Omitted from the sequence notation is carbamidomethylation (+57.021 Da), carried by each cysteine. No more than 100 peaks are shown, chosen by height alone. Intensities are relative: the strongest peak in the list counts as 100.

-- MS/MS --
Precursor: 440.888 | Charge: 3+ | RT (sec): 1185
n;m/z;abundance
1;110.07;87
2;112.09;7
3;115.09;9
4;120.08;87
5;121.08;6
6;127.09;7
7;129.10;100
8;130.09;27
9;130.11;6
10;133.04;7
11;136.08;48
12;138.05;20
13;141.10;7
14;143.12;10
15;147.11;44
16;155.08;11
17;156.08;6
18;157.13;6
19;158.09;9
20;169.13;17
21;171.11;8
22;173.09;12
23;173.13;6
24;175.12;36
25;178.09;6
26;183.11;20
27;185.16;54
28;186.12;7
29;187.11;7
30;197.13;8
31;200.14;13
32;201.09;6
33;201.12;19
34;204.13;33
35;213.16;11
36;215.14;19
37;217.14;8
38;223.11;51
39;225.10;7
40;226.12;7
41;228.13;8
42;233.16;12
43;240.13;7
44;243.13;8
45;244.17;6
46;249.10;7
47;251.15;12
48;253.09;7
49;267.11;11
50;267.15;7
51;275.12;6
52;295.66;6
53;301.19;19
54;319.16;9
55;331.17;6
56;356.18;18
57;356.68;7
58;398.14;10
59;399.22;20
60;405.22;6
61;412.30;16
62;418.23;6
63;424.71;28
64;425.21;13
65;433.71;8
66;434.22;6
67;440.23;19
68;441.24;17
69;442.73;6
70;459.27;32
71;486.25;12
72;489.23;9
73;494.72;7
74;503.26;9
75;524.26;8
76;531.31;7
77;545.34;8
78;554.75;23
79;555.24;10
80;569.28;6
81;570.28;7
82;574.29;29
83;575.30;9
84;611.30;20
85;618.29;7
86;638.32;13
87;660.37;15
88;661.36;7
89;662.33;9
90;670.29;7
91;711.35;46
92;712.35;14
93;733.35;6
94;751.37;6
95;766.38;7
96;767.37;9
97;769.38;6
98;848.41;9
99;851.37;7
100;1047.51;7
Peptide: VIMEHHDGGIGR, probability 99%
Monoisotopic mass: 1319.6405 Da | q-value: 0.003
Interpreted peaks:
y1: 175.12
y5: 459.27
y6: 574.29
y7: 711.35
y7^2: 356.18
y8: 848.41
y8^2: 424.71
y9^2: 489.23
y10^2: 554.75
b2: 213.16
y1-NH3: 158.09
a2: 185.16
int GGI: 228.13
imm(H): 110.07
imm(R-NH3): 112.09
y7^2+i: 356.68
y8^2+i: 425.21
y6+i: 575.30
y7+i: 712.35

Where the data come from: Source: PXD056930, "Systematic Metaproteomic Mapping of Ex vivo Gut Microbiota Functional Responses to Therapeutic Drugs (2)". The study tests how 312 therapeutic compounds affect the metaproteomes of six ex vivo cultured human gut microbiota, looking at functional redundancy and antimicrobial resistance proteins. This deposit holds two label-free runs from the drug-screen plates. Protease: trypsin. Run on Orbitrap Exploris 480, fragmented with HCD.